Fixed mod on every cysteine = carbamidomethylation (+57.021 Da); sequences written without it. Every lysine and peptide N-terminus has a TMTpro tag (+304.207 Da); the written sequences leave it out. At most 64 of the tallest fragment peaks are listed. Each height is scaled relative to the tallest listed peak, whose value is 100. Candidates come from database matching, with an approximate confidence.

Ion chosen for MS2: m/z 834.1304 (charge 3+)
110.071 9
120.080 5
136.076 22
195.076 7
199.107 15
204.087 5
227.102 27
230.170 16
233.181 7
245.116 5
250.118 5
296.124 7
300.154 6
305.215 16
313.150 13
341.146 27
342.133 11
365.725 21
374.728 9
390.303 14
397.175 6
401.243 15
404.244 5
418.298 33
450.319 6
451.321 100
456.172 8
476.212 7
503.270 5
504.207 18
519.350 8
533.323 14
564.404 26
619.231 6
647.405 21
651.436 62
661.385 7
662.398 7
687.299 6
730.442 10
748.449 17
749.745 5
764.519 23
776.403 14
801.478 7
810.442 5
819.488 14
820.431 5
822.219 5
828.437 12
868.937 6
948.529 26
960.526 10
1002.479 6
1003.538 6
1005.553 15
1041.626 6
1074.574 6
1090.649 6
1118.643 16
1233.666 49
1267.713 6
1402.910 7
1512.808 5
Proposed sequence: ITQTAEGLDPENYLSIK
Est. probability: 0.99
Next best: none found
Modifications: only the fixed ones
Chemical formula: C99[13C]14H184N22[15N]4O36
Precursor mass error: -1.0 ppm
Bonds covered: 14 of 16
Source protein: Nidogen-2 (NID2, Q14112)
Peak identities: {"y1+": 451.32, "y3+": 651.44, "b9+": 1233.67, "b1+": 418.30, "internal-PEN": 341.15, "internal-PE": 227.10, "y2+": 564.40, "b6+": 948.53, "y4+": 764.52, "Imm-Y": 136.08, "b3+": 647.41, "internal-PENY": 504.21, "b4+": 748.45, "whole tag": 305.22, "b8+": 1118.64, "internal-PE-CO": 199.11, "b7+": 1005.55, "b5+": 819.49, "a1+": 390.30, "b4-H2O+": 730.44, "internal-DPEN": 456.17, "b2+": 519.35, "b5-H2O+": 801.48, "y6+": 1041.63, "internal-EGL": 300.15, "y8+": 1267.71, "a8+": 1090.65}

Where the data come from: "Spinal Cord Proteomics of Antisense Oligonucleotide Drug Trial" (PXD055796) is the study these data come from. Organism: Homo sapiens. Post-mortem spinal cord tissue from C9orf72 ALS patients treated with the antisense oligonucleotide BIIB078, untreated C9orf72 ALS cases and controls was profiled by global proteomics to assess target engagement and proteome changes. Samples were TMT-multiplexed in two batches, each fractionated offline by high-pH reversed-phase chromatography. Sample conditions: run type: fraction series; material: spinal cord tissue; extract: high-pH reversed-phase peptide fraction; fraction: 87. Enzymatic digestion was performed using trypsin. The measurements used Orbitrap Astral as the mass spectrometer and HCD for fragmentation.